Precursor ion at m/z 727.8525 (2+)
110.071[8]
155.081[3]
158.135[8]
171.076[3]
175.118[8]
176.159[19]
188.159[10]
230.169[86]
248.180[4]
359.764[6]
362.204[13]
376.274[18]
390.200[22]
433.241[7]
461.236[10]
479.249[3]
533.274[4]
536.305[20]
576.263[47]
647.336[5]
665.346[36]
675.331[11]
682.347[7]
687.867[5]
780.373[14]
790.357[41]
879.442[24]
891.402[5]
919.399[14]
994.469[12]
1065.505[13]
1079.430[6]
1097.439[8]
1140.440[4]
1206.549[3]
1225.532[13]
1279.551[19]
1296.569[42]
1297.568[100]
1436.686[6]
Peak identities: 376.27 is y_1 +K(tmt), 536.31 is y_2 +C(cam), 665.35 is y_3 +E, 780.37 is y_4 +N(deam), 879.44 is y_5 +V, 994.47 is y_6 +D, 1065.51 is y_7 +A, 390.20 is b_1 +(tmt)-C(cam), 461.24 is b_2 +A, 576.26 is b_3 +D, 675.33 is b_4 +V, 790.36 is b_5 +N(deam), 919.40 is b_6 +E, 1079.43 is b_7 +C(cam), 647.34 is y_3-H2O, 362.20 is a_1, 433.24 is a_2, 891.40 is a_6, 230.17 is tag ion
ID: (tmt)-C(cam)ADVN(deam)EC(cam)K(tmt) (prob. 99%)
Modified residues: a TMT 6/10/11-plex tag on the N-terminus, carbamidomethylation on C1, deamidation on N5, carbamidomethylation on C7 and a TMT 6/10/11-plex tag on K8
Monoisotopic mass: 1453.6947 Da
Error: -2.9 ppm
Cleavages seen: 7 of 7
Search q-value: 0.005
Source protein: EGF-like domain-containing protein (NEMVEDRAFT_v1g80370, A7RGE4)
Protein positions: 414-421
Taxon: Nematostella vectensis
Precursor neutral mass: 1453.690 Da

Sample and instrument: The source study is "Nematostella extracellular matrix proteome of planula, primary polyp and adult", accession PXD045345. The sample was obtained from Nematostella vectensis. Experimental condition: material: decellularized mesoglea (extracellular matrix). Protease: trypsin. The instrument was Q Exactive.